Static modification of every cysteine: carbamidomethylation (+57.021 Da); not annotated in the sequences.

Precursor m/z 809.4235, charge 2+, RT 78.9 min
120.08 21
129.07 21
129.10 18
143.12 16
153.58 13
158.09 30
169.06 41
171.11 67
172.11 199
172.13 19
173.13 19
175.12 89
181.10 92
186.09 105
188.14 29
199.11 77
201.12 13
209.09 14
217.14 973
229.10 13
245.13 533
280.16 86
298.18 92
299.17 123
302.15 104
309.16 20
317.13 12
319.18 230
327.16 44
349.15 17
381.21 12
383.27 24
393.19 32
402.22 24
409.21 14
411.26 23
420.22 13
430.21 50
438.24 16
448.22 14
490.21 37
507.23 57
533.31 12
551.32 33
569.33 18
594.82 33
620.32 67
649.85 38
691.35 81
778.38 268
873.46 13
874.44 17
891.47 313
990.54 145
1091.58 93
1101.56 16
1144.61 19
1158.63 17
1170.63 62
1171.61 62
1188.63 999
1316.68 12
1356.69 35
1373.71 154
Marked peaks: y1 (175.12), y3 (393.19), y4 (507.23), y5 (620.32), y6 (691.35), y7 (778.38), y8 (891.47), y9 (990.54), y10 (1091.58), y11 (1188.63), y11^2+ (594.82), y13 (1373.71), b2 (245.13), b3 (302.15), b4 (430.21), y1-17 (158.09), y4-17 (490.21), y8-18 (873.46), y8-17 (874.44), y11-18 (1170.63), y11-17 (1171.61), y12-18^2+ (649.85), y13-17 (1356.69), a2 (217.14), a4 (402.22), int(IG-28) (143.12), int(IG) (171.11), int(TV-28) (173.13), int(PT-18) (181.10), int(GQ) (186.09), int(PT) (199.11), int(TV) (201.12), int(PTV-18) (280.16), int(PTV) (298.18), int(IGQ) (299.17), int(QPT-18) (309.16), int(QPT) (327.16), int(PTVL) (411.26), int(PTVLSA) (569.33)
Matches:
#1 MIGQPTVLSAINSMR (99%)
Formula: C68H120N20O21S2; Calculated mass: 1616.8378 Da; Precursor error: -3.3 ppm; Matched intensity: 86%; Cleavages seen: 12 of 14; Organism: Nitrospira moscoviensis; Observed mass: 1616.832 Da; Residues the ladder does not order: M1-I2, S13-M14

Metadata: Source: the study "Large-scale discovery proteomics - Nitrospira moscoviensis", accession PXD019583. The sample was prepared from Nitrospira moscoviensis. Recorded for this sample: run type: fraction series; strain: M-1; genome: NZ_CP011801.1; material: cells; medium: NOB mineral salts medium with nitrite; setting: membrane bioreactor, steady state; extract: soluble protein fraction, high pH reversed-phase fractionated; fraction: high pH fraction 8. The sample was digested using trypsin. Spectra were acquired on Q Exactive.